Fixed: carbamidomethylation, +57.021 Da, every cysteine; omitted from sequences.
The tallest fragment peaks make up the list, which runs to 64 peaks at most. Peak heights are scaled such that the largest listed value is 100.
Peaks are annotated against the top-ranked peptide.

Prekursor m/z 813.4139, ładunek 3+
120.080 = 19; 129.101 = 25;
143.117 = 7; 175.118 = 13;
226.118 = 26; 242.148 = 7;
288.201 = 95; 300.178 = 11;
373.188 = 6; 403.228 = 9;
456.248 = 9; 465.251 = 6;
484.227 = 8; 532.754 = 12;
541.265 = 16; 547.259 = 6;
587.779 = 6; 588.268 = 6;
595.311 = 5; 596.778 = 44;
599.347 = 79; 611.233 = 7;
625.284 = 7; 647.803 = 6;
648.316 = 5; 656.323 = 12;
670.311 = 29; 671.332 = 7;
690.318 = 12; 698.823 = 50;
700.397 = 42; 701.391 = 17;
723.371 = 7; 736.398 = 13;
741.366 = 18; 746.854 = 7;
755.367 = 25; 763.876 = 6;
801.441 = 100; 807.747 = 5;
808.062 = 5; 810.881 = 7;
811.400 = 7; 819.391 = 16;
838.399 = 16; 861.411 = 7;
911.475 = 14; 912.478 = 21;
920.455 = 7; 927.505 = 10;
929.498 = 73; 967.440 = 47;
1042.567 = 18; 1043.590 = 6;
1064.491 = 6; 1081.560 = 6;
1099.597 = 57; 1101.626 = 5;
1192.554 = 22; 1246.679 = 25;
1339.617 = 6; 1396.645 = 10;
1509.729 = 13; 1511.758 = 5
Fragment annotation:
175.118,y1 +R
288.201,y2 +L
403.228,y3 +D
599.347,y5 +PV
300.178,y5++
700.397,y6 +T
801.441,y7 +T
929.498,y8 +Q
465.251,y8++
1042.567,y9 +L
1099.597,y10 +G
1246.679,y11 +F
736.398,y13++ +PQ
595.311,b5
723.371,b6 +Q
838.399,b7 +D
967.440,b8 +E
484.227,b8++
1064.491,b9 +P
532.754,b9++
1192.554,b10 +Q
596.778,b10++
1339.617,b11 +F
670.311,b11++
1396.645,b12 +G
698.823,b12++
1509.729,b13 +L
755.367,b13++
819.391,b14++ +Q
920.455,b16++ +TT
911.475,y8-H2O
912.478,y8-NH3
456.248,y8-H2O++
587.779,b10-H2O++
588.268,b10-NH3++
690.318,b12-NH3++
746.854,b13-NH3++
810.881,b14-NH3++
861.411,b15-NH3++
807.747,precursor-NH3+++
226.118,int PQ
242.148,int LQ
120.080,immonium F
Call: VKETHQDEPQFGLQTTPVDLR
Estimated probability: 99%
Modified residues: none | Error: -1.6 ppm | Share of listed intensity explained: 84% | Cleavages seen: 15 of 20 | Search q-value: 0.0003 | Order taken from the database: V1-H5, P17-V18

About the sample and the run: The peptides result from digestion with trypsin. Data were collected with HCD fragmentation on Orbitrap Exploris 480.